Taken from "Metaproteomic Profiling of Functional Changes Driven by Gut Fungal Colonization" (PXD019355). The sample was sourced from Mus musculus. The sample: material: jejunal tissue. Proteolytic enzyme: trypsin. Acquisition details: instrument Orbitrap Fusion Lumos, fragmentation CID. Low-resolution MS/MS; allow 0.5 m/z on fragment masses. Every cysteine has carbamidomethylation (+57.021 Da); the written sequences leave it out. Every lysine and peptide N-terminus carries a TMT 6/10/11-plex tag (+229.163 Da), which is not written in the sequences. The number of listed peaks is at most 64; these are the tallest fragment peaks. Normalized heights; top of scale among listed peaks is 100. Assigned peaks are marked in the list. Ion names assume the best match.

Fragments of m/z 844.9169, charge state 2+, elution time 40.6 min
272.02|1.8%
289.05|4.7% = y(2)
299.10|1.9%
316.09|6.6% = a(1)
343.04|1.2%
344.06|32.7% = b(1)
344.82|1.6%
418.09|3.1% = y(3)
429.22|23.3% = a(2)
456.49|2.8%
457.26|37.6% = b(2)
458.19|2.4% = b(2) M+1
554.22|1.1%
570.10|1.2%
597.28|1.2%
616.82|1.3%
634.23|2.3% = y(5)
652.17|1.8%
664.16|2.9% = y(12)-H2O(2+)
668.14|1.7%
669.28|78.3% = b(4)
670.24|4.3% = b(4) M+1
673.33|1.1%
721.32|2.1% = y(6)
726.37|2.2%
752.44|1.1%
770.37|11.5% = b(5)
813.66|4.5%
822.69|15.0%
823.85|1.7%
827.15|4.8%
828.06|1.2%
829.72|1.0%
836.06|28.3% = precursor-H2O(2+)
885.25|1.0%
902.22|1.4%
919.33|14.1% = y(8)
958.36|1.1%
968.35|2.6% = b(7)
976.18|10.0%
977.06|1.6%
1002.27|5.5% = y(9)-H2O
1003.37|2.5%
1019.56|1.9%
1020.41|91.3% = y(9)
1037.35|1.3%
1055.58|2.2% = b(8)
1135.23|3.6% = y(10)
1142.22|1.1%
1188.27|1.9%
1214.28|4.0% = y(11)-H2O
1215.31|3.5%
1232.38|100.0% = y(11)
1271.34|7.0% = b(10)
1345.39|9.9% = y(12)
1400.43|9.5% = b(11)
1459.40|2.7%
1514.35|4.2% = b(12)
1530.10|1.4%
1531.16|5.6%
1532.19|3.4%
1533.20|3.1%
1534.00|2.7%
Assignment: NIPDTPTSSEENR
Conf.: firm, 99%
Lower-ranked matches: none
Mods: only the fixed ones
Chemical formula: C66[13C]4H114N19[15N]O28
Calculated mass: 1687.8216 Da
Mass error: -1.4 ppm
Neutral mass: 1687.819 Da
Order taken from the database: P6-T7, S9-E10